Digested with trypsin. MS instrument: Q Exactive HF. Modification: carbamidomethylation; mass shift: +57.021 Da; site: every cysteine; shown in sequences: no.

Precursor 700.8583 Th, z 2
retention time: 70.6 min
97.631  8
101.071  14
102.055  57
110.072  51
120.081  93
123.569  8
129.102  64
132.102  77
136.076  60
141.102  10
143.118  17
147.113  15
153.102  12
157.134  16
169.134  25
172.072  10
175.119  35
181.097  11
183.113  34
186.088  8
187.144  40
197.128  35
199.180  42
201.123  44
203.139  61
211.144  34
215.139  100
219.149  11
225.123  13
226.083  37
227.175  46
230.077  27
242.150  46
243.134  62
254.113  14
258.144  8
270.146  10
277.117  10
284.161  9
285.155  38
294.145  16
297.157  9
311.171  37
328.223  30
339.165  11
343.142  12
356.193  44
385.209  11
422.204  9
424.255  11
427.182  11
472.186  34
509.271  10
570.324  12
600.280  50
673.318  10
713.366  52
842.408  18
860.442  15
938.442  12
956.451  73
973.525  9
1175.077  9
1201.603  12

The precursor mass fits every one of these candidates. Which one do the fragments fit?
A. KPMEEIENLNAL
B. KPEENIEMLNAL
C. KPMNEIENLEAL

Which one? C, KPMNEIENLEAL. Matched b and y fragment ions: 2 for A, 3 for B and 6 for C.

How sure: 0.99
Labelled peaks: 102.055 imm(E); 132.102 y1; 203.139 y2; 600.280 b5; 713.366 b6; 842.408 b7; 938.442 b8-18; 956.451 b8